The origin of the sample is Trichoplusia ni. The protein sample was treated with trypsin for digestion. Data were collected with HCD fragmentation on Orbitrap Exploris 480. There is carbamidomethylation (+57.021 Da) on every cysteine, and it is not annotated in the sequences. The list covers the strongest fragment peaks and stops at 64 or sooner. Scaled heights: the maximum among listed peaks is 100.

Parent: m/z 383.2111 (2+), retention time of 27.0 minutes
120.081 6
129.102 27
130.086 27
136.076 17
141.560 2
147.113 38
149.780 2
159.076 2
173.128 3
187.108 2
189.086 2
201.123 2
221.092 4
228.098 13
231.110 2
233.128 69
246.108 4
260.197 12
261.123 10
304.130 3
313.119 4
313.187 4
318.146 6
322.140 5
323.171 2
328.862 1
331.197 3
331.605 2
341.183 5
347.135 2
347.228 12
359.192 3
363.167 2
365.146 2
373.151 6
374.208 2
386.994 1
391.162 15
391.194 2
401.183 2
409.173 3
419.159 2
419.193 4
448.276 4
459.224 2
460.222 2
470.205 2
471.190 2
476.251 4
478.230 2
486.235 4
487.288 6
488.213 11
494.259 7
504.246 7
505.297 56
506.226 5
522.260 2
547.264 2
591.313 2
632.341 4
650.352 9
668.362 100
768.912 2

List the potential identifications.
PYGTSIK (99%)

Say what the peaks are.
129.102: y1-18
130.086: y1-17
136.076: imm. Y
147.113: y1
159.076: internal GT
173.128: internal SI-28
189.086: internal TS
201.123: internal SI
221.092: internal YG
228.098: internal GTS-18
233.128: a2
246.108: internal GTS
260.197: y2
261.123: b2
304.130: internal YGT-18
318.146: b3
322.140: internal YGT
347.228: y3
359.192: internal GTSI
374.208: precursor-18(2+)
401.183: b4-18
409.173: internal YGTS
419.193: b4
448.276: y4
478.230: a5
487.288: y5-18
488.213: b5-18
505.297: y5
506.226: b5
650.352: y6-18
668.362: y6

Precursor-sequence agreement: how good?
The calculated m/z comes out at 383.2107, for an error of +1.0 ppm.

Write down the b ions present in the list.
b2, b3, b4 and b5.